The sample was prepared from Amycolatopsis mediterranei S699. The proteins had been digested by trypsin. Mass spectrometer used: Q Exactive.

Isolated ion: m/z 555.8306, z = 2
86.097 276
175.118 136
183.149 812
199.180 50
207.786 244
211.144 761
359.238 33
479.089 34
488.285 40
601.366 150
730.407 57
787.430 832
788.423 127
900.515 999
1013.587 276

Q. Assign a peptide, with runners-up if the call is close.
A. PLIGEIEALR (confidence 0.99)

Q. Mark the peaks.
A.
mz,ion
175.118,y1 +R
359.238,y3 +AL
488.285,y4 +E
601.366,y5 +I
730.407,y6 +E
787.430,y7 +G
900.515,y8 +I
1013.587,y9 +L
211.144,b2 +PL
183.149,a2
86.097,imm(L/I)

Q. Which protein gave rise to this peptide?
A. Glucose-6-phosphate isomerase (RAM_14265, A0A9R0NVF2), residues 67 to 76.

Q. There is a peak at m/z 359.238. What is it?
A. The ion y3 accounts for m/z 359.238: the last 3 residues (ALR), charge 1+.

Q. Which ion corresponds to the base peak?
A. m/z 900.515 corresponds to y8, i.e. the last 8 residues (IGEIEALR), charge 1+.

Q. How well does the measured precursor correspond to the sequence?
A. The deviation from the calculated m/z of 555.8295 is +2.0 ppm.